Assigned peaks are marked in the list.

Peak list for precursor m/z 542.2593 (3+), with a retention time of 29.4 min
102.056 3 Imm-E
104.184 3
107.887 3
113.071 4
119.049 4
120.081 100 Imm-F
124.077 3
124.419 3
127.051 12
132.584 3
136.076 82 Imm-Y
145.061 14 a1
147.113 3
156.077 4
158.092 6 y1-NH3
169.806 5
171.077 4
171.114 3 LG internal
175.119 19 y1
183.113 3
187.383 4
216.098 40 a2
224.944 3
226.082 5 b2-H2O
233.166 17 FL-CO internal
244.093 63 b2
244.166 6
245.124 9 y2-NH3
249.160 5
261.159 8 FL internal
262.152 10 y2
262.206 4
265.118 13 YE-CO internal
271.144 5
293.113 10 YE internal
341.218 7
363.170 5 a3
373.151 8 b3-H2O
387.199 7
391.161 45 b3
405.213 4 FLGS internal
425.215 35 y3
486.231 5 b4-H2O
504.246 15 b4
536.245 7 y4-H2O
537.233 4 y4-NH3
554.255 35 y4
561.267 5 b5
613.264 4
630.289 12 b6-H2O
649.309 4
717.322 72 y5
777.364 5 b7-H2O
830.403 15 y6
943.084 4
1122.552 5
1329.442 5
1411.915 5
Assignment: (cam)-DAFLGSFLYEYSR - tentative, 60% / D(cam)AFLGSFLYEYSR - doubtful, 10%

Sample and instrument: Digestion of the proteins employed trypsin. Which instrument and fragmentation? Q Exactive HF and HCD.